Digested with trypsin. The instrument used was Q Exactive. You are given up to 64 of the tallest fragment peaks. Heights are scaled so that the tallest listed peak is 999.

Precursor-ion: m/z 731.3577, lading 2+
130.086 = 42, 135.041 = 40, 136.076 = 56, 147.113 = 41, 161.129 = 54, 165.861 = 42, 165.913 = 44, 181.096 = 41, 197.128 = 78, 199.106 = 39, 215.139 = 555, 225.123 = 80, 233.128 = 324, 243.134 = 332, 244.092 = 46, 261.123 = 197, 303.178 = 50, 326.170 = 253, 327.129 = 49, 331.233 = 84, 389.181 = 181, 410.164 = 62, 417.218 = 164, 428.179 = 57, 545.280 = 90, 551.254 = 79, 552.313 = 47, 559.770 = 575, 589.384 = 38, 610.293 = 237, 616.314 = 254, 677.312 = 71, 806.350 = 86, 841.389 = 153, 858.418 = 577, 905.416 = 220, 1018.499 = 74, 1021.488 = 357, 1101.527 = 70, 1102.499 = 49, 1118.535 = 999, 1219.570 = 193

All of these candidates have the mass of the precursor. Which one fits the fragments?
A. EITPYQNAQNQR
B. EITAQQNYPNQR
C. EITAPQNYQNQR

Option A.

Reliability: secure
Explained peaks: 1118.535 [y9], 858.418 [y7], 559.770 [y9^2], 215.139 [a2], 1021.488 [y8], 243.134 [b2], 233.128 [internal-PY-CO], 616.314 [y5], 326.170 [b3-H2O], 610.293 [y10^2], 261.123 [internal-PY], 1219.570 [y10], 389.181 [internal-PYQ], 417.218 [y3], 841.389 [y7-NH3], 545.280 [y4], 225.123 [b2-H2O], 551.254 [y9-NH3^2], 136.076 [Imm-Y], 303.178 [y2], 181.096 [internal-TP-H2O], 199.106 [internal-TP]
Further peaks fit a co-eluting peptide: ENTTIVEGAGDTEK/2 at m/z 732.35, with 147.113 [y1], 244.092 [b2], 677.312 [y7], 806.350 [y8], 905.416 [y9], 1018.499 [y10]